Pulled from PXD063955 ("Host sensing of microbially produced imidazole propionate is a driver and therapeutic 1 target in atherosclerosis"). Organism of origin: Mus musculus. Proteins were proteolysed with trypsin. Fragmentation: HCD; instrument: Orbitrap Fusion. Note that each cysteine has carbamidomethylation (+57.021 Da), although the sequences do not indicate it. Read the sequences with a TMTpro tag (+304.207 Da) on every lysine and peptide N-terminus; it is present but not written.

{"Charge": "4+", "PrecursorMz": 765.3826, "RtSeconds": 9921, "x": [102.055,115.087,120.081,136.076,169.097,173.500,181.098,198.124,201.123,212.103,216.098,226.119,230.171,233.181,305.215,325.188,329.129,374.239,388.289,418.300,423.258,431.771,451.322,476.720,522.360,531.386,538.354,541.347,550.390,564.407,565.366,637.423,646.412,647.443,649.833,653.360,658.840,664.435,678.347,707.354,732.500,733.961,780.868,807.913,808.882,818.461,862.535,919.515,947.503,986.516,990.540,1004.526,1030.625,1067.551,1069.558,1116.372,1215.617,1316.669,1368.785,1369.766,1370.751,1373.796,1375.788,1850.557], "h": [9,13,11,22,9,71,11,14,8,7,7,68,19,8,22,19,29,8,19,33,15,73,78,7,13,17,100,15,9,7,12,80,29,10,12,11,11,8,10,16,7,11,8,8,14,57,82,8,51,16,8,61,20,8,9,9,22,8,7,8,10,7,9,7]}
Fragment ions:
| m/z | ion |
|---|---|
| 451.322 | y1 +K |
| 538.354 | y2 +S |
| 637.423 | y3 +V |
| 862.535 | y5 +PQ |
| 431.771 | y5^2 |
| 1030.625 | y7 +PA |
| 418.300 | b1 +L |
| 531.386 | b2 +L |
| 646.412 | b3 +D |
| 818.461 | b5 +GD |
| 947.503 | b6 +E |
| 1004.526 | b7 +G |
| 1215.617 | b9 +PN |
| 1316.669 | b10 +T |
| 374.239 | y4-18^2 |
| 423.258 | y5-17^2 |
| 986.516 | b7-18 |
| 919.515 | a6 |
| 169.097 | int. PA |
| 198.124 | int. PQ-28 |
| 212.103 | int. PN |
| 216.098 | int. NT |
| 226.119 | int. PQ |
| 325.188 | int. PQV |
| 329.129 | int. CPA |
| 102.055 | imm E |
| 136.076 | imm Y |
| 305.215 | intact tag |
Match: LLDGDEGPNTGGM[Oxidation]GAYCPAPQVSK (confidence 0.99)
Molecular formula: C118[13C]14H210N30[15N]4O44S2; Calculated mass: 3057.5033 Da; Precursor mass error: -0.6 ppm; Bond coverage: 13 of 23; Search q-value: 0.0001; Source protein: Trifunctional purine biosynthetic protein adenosine-3 (Gart, Q64737); Location: 221-244; Taxon: Mus musculus